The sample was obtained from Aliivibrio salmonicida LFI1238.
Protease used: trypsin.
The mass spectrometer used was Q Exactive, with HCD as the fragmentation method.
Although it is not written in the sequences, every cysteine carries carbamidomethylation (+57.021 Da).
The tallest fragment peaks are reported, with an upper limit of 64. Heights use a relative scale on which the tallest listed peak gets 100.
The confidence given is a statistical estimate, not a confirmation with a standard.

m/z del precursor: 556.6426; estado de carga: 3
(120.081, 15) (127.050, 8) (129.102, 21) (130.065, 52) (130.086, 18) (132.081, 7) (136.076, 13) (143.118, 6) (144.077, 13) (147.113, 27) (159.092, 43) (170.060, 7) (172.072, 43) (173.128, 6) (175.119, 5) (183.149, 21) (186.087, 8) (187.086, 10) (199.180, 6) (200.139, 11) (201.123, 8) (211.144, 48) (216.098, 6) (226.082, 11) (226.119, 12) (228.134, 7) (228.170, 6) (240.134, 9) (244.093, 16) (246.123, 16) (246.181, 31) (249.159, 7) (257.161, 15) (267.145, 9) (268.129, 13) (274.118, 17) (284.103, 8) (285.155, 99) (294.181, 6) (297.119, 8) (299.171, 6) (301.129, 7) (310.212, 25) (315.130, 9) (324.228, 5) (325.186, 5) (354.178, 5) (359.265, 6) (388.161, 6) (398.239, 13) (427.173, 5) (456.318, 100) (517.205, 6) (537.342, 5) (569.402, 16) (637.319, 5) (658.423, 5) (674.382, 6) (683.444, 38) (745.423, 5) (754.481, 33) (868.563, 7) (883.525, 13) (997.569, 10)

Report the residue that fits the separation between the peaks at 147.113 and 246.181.
For a gap of 99.068, the match is valine (V), with residue mass 99.068.

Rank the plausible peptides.
1) NGLISWNEANLPLVK [0.99]

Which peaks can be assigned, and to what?
mz,ion
129.102,y1-H2O
130.086,y1-NH3
144.077,a2
147.113,y1
159.092,immonium W
172.072,b2
173.128,int. IS-CO
183.149,int. LP-CO
186.087,int. AN
200.139,int. NL-CO
201.123,int. IS
211.144,int. LP
216.098,int. NE-CO
226.082,int. NE-H2O
228.134,int. NL
228.170,y2-H2O
244.093,int. NE
246.123,int. SW-CO
246.181,y2
257.161,a3
267.145,b3-H2O
268.129,b3-NH3
274.118,int. SW
285.155,b3
297.119,int. NEA-H2O
299.171,int. ANL
301.129,int. WN
310.212,int. PLV
315.130,int. NEA
324.228,int. LPL
325.186,int. NLP
359.265,y3
388.161,int. SWN
398.239,b4
456.318,y4
517.205,int. SWNE
569.402,y5
683.444,y6
754.481,y7
883.525,y8
997.569,y9

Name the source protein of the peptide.
Membrane protein (VSAL_I2803, B6EN69), residues 128 to 142.

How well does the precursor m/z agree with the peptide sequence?
Against the calculated m/z of 556.6420, the error is +1.0 ppm.